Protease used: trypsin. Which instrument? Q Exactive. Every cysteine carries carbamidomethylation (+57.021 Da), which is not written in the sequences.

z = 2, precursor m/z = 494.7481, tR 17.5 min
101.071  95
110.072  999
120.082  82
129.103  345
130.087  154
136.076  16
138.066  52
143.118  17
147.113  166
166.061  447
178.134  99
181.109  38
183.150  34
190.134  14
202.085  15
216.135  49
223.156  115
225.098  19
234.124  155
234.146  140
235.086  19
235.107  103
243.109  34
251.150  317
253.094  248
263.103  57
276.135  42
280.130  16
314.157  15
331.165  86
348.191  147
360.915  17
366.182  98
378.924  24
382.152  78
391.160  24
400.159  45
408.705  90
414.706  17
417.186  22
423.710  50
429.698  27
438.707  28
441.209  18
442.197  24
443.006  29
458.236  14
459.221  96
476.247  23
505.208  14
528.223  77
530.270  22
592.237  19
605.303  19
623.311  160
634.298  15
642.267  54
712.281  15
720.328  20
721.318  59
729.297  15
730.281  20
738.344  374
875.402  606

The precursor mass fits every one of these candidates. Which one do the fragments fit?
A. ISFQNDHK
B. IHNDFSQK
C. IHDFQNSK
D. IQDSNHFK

It is C, IHDFQNSK. b and y ions with a match: 4 for A, 4 for B, 9 for C and 2 for D.

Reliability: almost certain
Fragment matches: 101.071 -> imm. Q; 110.072 -> imm. H; 120.082 -> imm. F; 129.103 -> y_1-H2O; 130.087 -> y_1-NH3; 147.113 -> y_1; 202.085 -> internal-NS; 216.135 -> y_2-H2O; 223.156 -> a_2; 225.098 -> internal-HD-CO; 234.146 -> y_2; 235.107 -> internal-DF-CO; 243.109 -> internal-QN; 251.150 -> b_2; 253.094 -> internal-HD; 263.103 -> internal-DF; 276.135 -> internal-FQ; 331.165 -> y_3-NH3; 348.191 -> y_3; 366.182 -> b_3; 391.160 -> internal-DFQ; 400.159 -> internal-HDF; 458.236 -> y_4-H2O; 459.221 -> y_4-NH3; 476.247 -> y_4; 505.208 -> internal-DFQN; 528.223 -> internal-HDFQ; 605.303 -> y_5-H2O; 623.311 -> y_5; 720.328 -> y_6-H2O; 721.318 -> y_6-NH3; 738.344 -> y_6; 875.402 -> y_7